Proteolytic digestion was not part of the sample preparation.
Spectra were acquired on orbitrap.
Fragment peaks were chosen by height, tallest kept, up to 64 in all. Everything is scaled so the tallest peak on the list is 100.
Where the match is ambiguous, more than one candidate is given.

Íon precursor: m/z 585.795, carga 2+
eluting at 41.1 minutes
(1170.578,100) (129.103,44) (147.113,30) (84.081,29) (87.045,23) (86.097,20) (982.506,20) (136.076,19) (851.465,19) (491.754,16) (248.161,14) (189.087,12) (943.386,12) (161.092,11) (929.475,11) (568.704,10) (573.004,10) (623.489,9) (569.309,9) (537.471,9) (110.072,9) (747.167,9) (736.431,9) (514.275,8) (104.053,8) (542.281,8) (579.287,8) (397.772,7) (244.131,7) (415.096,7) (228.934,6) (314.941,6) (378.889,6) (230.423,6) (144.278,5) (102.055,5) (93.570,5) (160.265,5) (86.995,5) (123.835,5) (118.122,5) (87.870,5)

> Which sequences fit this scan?
  STMDKFNVTK (confidence 0.99)

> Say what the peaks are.
147.113	y1
248.161	y2
736.431	y6
851.465	y7
982.506	y8
491.754	y8++
542.281	y9++
189.087	b2
129.103	y1-H2O
161.092	a2
1170.578	p
84.081	imm(K-NH3)
104.053	imm(M)

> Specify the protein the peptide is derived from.
Mechanosensitive cation channel TMEM63A (TMEM63A, O94886), residues 444 to 453.

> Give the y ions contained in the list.
y1, y2, y6, y7, y8 and y9.

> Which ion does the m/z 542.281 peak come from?
The m/z 542.281 peak is y9++, meaning the last 9 residues (TMDKFNVTK), charge 2+.